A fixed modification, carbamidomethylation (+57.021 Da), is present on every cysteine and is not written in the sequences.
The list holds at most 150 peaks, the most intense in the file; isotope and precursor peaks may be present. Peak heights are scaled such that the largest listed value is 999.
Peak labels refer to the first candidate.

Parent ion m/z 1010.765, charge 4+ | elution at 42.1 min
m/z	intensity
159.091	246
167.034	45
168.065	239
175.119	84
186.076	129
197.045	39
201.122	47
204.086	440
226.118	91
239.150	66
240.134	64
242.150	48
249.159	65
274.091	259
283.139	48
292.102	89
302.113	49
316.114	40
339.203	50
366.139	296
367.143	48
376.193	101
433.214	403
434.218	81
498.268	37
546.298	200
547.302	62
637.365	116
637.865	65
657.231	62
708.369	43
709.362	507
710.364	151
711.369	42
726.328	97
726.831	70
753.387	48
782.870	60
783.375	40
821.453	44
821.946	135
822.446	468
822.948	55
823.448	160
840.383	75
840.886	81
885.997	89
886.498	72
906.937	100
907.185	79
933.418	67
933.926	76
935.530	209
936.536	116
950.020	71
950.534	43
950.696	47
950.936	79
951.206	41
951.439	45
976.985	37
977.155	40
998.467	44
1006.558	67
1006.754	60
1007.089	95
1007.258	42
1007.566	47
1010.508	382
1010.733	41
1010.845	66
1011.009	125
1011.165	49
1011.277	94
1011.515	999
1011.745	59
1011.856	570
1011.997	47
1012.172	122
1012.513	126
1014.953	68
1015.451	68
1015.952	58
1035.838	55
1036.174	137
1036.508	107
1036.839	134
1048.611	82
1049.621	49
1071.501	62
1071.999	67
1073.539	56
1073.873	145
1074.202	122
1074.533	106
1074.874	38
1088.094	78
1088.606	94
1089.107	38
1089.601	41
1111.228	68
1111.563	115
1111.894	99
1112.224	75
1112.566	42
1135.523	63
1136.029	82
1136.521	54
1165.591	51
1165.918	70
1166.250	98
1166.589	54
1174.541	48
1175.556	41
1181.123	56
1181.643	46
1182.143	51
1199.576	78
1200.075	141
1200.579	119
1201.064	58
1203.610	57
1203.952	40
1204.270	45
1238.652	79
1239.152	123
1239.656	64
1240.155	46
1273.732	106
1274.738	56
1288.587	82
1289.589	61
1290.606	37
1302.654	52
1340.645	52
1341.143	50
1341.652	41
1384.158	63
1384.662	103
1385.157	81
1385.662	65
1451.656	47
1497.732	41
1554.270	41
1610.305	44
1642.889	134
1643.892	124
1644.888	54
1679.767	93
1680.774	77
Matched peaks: immonium W (159.091), y1 (175.119), int. SL (201.122), int. PQ (226.118), int. LQ (242.150), int. PGQ (283.139), int. DW (302.113), int. PQL (339.203), y3 (376.193), y4 (433.214), y4 13C (434.218), y5 (546.298), y5 13C (547.302), y11^2 (637.365), y11^2 13C (637.865), y6 (709.362), y6 13C (710.364), y6 13C2 (711.369), b13^2 (726.328), b13^2 13C (726.831), b7 (753.387), b14^2 (782.870), b14^2 13C (783.375), y15^2 (821.946), y7 (822.446), y7 13C (823.448), b15^2 (840.383), b15^2 13C (840.886), y16^2 (885.997), y16^2 13C (886.498), b16^2 (933.418), b16^2 13C (933.926), y8 (935.530), y8 13C (936.536), y17^2 (950.020), y18^2 (1006.558), b17^2 (1014.953), b17^2 13C (1015.451), b17^2 13C2 (1015.952), b27^3 (1035.838), b27^3 13C (1036.174), b27^3 13C2 (1036.508), b27^3 13C3 (1036.839), y9 (1048.611), y9 13C (1049.621), b18^2 (1071.501), b18^2 13C (1071.999), b28^3 (1073.539), b28^3 13C (1073.873), b28^3 13C2 (1074.202), b28^3 13C3 (1074.533), y19^2 (1088.094), b29^3 (1111.228), b29^3 13C (1111.563), b29^3 13C2 (1111.894), b29^3 13C3 (1112.224), b19^2 (1135.523), b19^2 13C (1136.029), b19^2 13C2 (1136.521), b30^3 (1165.591), b30^3 13C (1165.918), b30^3 13C2 (1166.250), b30^3 13C3 (1166.589), b11 (1174.541), y20^2 (1181.123), b20^2 (1199.576), b20^2 13C (1200.075), b20^2 13C2 (1200.579), y21^2 (1238.652), y21^2 13C (1239.152), y21^2 13C2 (1239.656), y21^2 13C3 (1240.155), y11 (1273.732), y11 13C (1274.738), b12 (1288.587), b12 13C (1289.589), b23^2 (1340.645), b23^2 13C (1341.143), b23^2 13C2 (1341.652), b24^2 (1384.158), b24^2 13C (1384.662), b24^2 13C2 (1385.157), b24^2 13C3 (1385.662), b13 (1451.656), y15 (1642.889), y15 13C (1643.892), y15 13C2 (1644.888), b15 (1679.767), b15 13C (1680.774)
Peptide candidates: {"SSQSLLHSNGYNYLDWYLQKPGQSPQLLIYLGSNR": "firm, 99%"}
Mods: none
Molecular formula: C183H275N49O55
Explained intensity: 58%
Bonds covered: 21 of 34
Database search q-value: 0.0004
Stretches of unproven order: S1-H7, S8-Y11, P21-Q23, P25-Q26, S33-N34

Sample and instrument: Recorded for this sample: material: plasma. Digestion: trypsin. Ion dissociation was performed by HCD.